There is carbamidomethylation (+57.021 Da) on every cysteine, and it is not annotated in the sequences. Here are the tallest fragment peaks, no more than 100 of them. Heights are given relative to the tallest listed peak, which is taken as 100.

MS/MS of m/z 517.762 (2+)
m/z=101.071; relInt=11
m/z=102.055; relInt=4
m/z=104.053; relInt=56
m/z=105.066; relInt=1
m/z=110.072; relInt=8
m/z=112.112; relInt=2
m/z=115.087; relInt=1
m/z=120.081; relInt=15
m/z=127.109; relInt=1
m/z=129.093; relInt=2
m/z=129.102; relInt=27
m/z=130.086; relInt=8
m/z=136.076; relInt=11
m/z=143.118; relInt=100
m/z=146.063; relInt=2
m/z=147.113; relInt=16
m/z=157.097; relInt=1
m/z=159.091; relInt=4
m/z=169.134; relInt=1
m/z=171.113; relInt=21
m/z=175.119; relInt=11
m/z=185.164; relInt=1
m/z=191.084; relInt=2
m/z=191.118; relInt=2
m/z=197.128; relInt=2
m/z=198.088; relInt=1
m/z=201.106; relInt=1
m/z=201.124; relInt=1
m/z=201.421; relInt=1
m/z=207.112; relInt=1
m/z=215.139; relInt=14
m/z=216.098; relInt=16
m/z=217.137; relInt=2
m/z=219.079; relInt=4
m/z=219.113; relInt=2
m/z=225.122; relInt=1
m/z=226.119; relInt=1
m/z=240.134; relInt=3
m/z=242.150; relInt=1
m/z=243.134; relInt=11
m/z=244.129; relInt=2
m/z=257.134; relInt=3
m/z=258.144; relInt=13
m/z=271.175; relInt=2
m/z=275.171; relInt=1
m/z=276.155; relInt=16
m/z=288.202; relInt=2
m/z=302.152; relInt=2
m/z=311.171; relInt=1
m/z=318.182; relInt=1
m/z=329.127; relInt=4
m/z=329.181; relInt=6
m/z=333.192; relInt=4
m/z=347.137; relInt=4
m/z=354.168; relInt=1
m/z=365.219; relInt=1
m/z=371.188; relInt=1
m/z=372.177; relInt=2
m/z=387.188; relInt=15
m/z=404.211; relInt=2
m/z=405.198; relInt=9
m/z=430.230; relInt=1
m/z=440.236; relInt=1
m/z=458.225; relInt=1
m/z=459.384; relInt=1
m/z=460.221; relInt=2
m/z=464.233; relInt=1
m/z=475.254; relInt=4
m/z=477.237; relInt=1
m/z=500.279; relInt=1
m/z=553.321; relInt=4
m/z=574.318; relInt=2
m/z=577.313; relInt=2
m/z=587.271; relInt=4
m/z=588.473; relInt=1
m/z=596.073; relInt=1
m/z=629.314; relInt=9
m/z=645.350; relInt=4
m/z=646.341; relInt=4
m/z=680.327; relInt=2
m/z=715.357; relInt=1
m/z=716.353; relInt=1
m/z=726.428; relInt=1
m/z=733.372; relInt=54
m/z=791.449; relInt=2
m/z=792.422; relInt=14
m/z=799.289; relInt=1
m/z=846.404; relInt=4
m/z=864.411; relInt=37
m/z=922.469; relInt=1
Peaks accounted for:
147.113,y1 +K
276.155,y2 +E
405.198,y3 +E
646.341,y5 +QL
733.372,y6 +S
864.411,y7 +M
171.113,b2 +GL
302.152,b3 +M
129.102,y1-18
130.086,y1-17
258.144,y2-18
387.188,y3-18
629.314,y5-17
715.357,y6-18
716.353,y6-17
846.404,y7-18
143.118,a2
191.084,int. MS-28
198.088,int. SQ-18
215.139,int. LE-28
216.098,int. SQ
219.079,int. MS
225.122,int. LE-18
242.150,int. QL
243.134,int. LE
311.171,int. SQL-18
329.127,int. MSQ-18
329.181,int. SQL
347.137,int. MSQ
354.168,int. LEE-18
372.177,int. LEE
458.225,int. SQLE
460.221,int. LMSQ
101.071,Q immonium
102.055,E immonium
104.053,M immonium
Match: GLMSQLEEK
Conf.: almost certain, 99%
Other possibilities: n/a
Chemical formula: C43H75N11O16S
Calculated monoisotopic mass: 1033.5114 Da
Cleavages seen: 6 of 8
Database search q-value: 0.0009
Source protein: Kinesin-like protein KIFC1 (KIFC1, Q9BW19)
Location: 243-251
Neutral mass: 1033.509 Da

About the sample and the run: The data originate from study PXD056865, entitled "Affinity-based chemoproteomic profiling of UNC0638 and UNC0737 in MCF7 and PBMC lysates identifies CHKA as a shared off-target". Material from Homo sapiens was analysed. Experimental condition: strain: MCF7; material: whole cell lysate; extract: affinity pull-down on immobilised UNC0965 (biotinylated UNC0638). Peptides were produced with trypsin as the protease. The data come from Q Exactive. Peaks come from MaxQuant's processed lists, in which most multiply charged fragments are given as 1+.